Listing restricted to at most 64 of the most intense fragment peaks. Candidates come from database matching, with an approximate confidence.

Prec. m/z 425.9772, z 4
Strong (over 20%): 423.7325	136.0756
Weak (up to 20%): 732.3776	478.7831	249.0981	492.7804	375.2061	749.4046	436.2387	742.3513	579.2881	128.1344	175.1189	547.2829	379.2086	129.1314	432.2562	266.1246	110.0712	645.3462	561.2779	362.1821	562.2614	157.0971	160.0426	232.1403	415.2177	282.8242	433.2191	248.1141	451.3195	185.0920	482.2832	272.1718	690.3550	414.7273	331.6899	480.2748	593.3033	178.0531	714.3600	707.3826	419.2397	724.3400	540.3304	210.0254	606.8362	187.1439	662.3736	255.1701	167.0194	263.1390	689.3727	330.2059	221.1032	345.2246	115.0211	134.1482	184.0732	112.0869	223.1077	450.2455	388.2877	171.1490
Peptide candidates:
1. QHIAEYLPSYARPR	0.99
Molecular formula: C77H117N23O21
Calculated mass: 1699.8794 Da
Precursor mass error: +0.2 ppm
Matched intensity: 67%
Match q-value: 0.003
Source protein: Long-chain fatty acid transport protein 2 (Slc27a2, O35488)
Protein positions: 544-557
Species: Mus musculus
Peptide ends: one end was not made by the enzyme
Peak assignments: Imm-H at 110.0712, Imm-R-17 at 112.0869, Imm-Y at 136.0756, internal-PS-28 at 157.0971, y1 at 175.1189, internal-PS at 185.0920, b2-18 at 248.1141, b2-17 at 249.0981, b2 at 266.1246, y2 at 272.1718, y7^3 at 282.8242, y5^2 at 331.6899, b3-17 at 362.1821, y6^2 at 375.2061, b3 at 379.2086, y7-18^2 at 414.7273, y7-17^2 at 415.2177, y7^2 at 423.7325, b4-17 at 433.2191, b4 at 450.2455, y8^2 at 480.2748, y4-17 at 482.2832, b5-18 at 561.2779, b5-17 at 562.2614, b5 at 579.2881, y5-17 at 645.3462, y5 at 662.3736, a6 at 714.3600, b6-18 at 724.3400, y6-17 at 732.3776, b6 at 742.3513, y6 at 749.4046

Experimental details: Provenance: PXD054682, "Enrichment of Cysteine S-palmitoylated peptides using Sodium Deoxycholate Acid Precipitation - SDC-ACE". Species in the dataset: Acyrthosiphon pisum and Mus musculus. Sample details: material: tissue membrane protein fraction (pooled TMT mix of six tissues); tmt channels: kidney, heart, brain, liver, brown adipose tissue, white adipose tissue (2 replicates each), tissue mixture; extract: SDC-ACE enriched de-palmitoylated peptides; method: TMTpro labelling, high pH RP fractionation, Orbitrap Exploris 480, HCD; fraction: high pH fraction 01. Proteolysis was carried out with trypsin. Peptides were fragmented with HCD.